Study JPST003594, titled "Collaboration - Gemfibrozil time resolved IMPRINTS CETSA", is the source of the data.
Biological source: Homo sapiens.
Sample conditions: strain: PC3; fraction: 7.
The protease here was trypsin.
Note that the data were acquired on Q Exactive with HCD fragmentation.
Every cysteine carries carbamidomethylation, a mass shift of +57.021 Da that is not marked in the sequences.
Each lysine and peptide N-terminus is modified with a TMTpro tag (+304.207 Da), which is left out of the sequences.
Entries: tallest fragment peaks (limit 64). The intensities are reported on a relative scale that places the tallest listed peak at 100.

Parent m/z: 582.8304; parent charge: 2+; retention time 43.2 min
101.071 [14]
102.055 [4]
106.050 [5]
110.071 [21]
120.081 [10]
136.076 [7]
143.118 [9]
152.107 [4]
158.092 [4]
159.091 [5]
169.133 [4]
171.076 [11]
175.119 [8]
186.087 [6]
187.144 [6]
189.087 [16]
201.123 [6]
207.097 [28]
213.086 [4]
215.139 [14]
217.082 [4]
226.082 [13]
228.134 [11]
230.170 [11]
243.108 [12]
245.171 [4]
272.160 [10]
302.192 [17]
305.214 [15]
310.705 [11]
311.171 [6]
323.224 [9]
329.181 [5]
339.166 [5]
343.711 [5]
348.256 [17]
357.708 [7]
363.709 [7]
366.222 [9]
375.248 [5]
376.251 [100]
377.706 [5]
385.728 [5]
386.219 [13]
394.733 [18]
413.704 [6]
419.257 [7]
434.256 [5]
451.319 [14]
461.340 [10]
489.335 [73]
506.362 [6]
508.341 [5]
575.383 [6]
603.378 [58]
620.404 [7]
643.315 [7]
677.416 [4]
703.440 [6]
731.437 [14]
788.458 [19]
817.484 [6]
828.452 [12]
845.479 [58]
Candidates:
1. AINQGGLTS, firm
PTMs: only the fixed ones; Bond coverage: 8 of 8; From protein: Proteasome subunit alpha type-6 (PSMA6, P60900); Cleavage: one end was not made by the enzyme; Residues whose order the peaks leave open: none
Marked peaks: 106.050 y1 +S, 207.097 y2 +T, 376.251 b1 +A, 489.335 b2 +I, 603.378 b3 +N, 731.437 b4 +Q, 788.458 b5 +G, 845.479 b6 +G, 189.087 y2-H2O, 828.452 b6-NH3, 348.256 a1, 461.340 a2, 575.383 a3, 703.440 a4, 817.484 a6, 158.092 int. QG-CO, 186.087 int. QG, 187.144 int. LT-CO, 215.139 int. LT, 228.134 int. IN, 243.108 int. NQ, 272.160 int. GLT, 329.181 int. GGLT, 101.071 imm(Q), 305.214 intact tag